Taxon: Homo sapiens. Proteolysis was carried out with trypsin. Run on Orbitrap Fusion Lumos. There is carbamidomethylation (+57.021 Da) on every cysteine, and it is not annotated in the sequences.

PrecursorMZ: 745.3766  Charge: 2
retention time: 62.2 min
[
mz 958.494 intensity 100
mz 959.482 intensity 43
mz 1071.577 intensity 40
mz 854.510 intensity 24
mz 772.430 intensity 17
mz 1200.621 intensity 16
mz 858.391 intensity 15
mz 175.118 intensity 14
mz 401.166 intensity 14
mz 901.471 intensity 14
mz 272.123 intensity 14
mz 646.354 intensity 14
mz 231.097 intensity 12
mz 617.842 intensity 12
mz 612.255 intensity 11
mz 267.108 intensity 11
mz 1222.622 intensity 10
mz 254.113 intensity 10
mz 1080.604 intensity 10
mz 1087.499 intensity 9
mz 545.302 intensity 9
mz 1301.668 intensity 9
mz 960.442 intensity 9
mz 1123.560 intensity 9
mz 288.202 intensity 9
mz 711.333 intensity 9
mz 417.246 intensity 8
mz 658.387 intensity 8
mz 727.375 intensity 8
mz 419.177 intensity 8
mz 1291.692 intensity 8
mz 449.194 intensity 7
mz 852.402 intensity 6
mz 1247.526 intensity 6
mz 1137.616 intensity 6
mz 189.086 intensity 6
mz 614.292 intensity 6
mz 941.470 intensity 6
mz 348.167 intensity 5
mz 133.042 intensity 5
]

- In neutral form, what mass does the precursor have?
  Using (m/z − 1.00728) × 2, the mass is 1488.739 Da.

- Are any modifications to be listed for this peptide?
  No modification to report.

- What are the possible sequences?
  STTELGENLQELR 0.99

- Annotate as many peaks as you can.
    958.494 y_8
  1071.577 y_9
  772.430 y_6
  1200.621 y_10
  175.118 y_1
  401.166 b_4-H2O
  901.471 y_7
  272.123 b_3-H2O
  231.097 internal TE
  545.302 y_4
  1301.668 y_11
  288.202 y_2
  417.246 y_3
  658.387 y_5
  419.177 b_4
  189.086 b_2
  941.470 y_8-NH3
Probably mixed in: AQGPGPEPTLGPLTR (2+, m/z 745.90): y_8 854.510, y_10 1080.604, y_11 1137.616, y_13 1291.692